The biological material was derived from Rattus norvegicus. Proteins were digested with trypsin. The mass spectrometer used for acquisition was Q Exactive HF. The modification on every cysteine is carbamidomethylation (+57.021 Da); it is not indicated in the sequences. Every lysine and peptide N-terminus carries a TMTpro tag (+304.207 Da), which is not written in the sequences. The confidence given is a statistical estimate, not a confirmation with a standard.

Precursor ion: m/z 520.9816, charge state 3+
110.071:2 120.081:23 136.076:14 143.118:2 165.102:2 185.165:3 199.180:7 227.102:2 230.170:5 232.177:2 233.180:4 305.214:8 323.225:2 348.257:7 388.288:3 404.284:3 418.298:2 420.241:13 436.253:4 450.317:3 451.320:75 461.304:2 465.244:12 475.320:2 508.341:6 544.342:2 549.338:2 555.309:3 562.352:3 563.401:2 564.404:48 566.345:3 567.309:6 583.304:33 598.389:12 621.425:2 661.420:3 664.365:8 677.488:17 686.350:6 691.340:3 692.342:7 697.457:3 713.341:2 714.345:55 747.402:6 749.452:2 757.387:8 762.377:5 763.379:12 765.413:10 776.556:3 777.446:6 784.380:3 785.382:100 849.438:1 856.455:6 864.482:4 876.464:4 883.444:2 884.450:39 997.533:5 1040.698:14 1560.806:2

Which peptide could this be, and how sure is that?
DYMAVLIK
ID confidence: 99%

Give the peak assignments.
  451.32 y1
  564.40 y2
  677.49 y3
  776.56 y4
  420.24 b1
  583.30 b2
  714.35 b3
  785.38 b4
  884.45 b5
  997.53 b6
  555.31 a2
  686.35 a3
  757.39 a4
  856.46 a5
  136.08 Imm-Y
  305.21 intact tag

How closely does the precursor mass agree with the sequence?
The calculated value is m/z 520.9820, and the resulting error is -0.8 ppm.

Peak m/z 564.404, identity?
m/z 564.404 is y2: the last 2 residues (IK), charge 1+.

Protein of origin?
Contactin-associated protein 1 (Cntnap1, P97846), residues 1107 to 1114.